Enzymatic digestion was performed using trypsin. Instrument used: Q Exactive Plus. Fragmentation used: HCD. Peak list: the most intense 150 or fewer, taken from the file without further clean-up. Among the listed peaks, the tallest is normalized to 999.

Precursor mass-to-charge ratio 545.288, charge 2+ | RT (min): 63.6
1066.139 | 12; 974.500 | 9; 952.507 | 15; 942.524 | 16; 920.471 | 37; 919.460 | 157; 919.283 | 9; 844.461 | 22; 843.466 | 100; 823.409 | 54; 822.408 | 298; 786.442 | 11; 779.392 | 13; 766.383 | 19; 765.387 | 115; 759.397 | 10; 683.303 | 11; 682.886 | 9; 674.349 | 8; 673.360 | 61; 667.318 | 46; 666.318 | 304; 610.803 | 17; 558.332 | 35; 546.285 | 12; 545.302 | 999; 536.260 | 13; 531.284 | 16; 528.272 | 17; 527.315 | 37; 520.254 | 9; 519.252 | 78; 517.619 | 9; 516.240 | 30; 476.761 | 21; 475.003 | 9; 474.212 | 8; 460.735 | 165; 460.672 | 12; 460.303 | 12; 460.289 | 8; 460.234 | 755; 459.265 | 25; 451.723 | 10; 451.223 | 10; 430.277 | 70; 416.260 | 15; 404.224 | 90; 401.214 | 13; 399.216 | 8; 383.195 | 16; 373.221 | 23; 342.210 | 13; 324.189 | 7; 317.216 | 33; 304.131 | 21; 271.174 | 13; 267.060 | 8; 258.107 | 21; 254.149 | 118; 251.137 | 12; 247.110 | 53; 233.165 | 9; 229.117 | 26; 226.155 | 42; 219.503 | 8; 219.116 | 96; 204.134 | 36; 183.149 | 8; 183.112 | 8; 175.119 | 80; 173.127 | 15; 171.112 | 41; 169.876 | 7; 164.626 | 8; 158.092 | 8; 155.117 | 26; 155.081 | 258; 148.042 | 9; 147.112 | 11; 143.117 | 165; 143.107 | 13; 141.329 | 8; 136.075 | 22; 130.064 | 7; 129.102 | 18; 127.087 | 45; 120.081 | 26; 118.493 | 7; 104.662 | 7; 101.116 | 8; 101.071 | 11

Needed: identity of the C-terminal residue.
Arginine [R].

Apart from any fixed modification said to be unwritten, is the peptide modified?
The answer is no.

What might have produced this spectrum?
1. GIPGVFDQTR | confident

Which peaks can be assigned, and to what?
imm(Q) = 101.071; imm(F) = 120.081; int PG-CO = 127.087; a2 = 143.117; int PG = 155.081; y1-NH3 = 158.092; b2 = 171.112; y1 = 175.119; int PGV = 254.149; y6^2 = 383.195; int PGVF = 401.214; y3 = 404.224; y8-H2O^2 = 451.223; y8-H2O^2 isotope = 451.723; y8^2 = 460.234; int PGVFD = 516.240; y4 = 519.252; y4 isotope = 520.254; y5 = 666.318; y5 isotope = 667.318; y6 = 765.387; y7 = 822.408; y7 isotope = 823.409; y8 = 919.460; y8 isotope = 920.471